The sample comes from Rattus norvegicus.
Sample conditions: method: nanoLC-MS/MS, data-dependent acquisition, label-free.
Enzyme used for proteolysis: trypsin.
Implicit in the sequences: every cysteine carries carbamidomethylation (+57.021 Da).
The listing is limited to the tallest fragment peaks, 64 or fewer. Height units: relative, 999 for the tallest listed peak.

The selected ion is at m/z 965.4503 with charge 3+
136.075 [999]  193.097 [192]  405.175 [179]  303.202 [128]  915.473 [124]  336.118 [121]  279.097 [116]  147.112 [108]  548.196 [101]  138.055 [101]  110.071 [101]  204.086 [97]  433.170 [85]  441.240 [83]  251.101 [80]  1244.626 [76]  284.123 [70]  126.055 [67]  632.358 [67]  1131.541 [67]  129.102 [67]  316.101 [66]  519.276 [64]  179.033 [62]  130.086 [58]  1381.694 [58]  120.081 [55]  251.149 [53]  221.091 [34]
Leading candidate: (-17.03)-QTGYDYSNDLM(+15.99)LLHLSEPADITDGVK (90%)
Error: -1.3 ppm; Explained intensity: 85%; Cleavages seen: 10 of 25; Neutral mass: 2893.329 Da; Residues the ladder does not order: Q1-Y4, Y6-L13, S16-E17, P18-D20, T22-D23, G24-V25
Labelled peaks: [(136.075, "Y immonium"), (193.097, "internal GY-CO"), (405.175, "a4"), (303.202, "y3"), (915.473, "y9"), (336.118, "internal GYD"), (279.097, "internal YD"), (147.112, "y1"), (548.196, "b5"), (110.071, "H immonium"), (433.170, "b4"), (251.101, "internal YS"), (1244.626, "y12"), (284.123, "internal PAD"), (632.358, "y6"), (1131.541, "y11"), (129.102, "y1-H2O"), (519.276, "y5"), (130.086, "y1-NH3"), (1381.694, "y13"), (251.149, "internal LH"), (221.091, "internal GY")]